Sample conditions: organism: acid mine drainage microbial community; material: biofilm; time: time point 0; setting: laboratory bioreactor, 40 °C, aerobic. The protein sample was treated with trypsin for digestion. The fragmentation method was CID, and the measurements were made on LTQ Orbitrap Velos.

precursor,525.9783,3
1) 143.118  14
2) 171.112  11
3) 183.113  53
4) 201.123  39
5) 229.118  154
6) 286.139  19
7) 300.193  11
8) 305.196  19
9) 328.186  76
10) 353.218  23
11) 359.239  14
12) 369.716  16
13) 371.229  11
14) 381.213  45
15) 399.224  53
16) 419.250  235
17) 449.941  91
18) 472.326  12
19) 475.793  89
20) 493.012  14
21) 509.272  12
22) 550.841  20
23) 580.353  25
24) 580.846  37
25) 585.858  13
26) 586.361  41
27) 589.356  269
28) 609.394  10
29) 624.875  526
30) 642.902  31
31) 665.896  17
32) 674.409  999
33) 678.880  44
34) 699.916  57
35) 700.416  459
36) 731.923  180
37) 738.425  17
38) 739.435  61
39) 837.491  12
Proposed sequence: LDVAQVLVEHLLAR
Reliability: 99%
Could also be: n/a
PTMs: none; Monoisotopic mass: 1574.9144 Da; Error: -0.9 ppm; Bonds covered: 11 of 13; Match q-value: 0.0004; Precursor neutral mass: 1574.913 Da
What each peak is: 674.409: y12++; 624.875: y11++; 589.356: y10++; 419.250: y7++; 731.923: y13++; 229.118: b2+; 449.941: y12+++; 475.793: y8++; 328.186: b3+; 739.435: b7+; 399.224: b4+; 381.213: b4-H2O+; 201.123: a2+; 580.846: y10-NH3++; 580.353: y10-H2O++; 286.139: internal-DVA; 305.196: y5++; 738.425: y6+; 665.896: b12++; 369.716: y6++; 143.118: internal-VA-CO; 359.239: y3+; 472.326: y4+; 509.272: b5-H2O+; 837.491: y7+; 300.193: a3+; 371.229: a4+; 171.112: internal-VA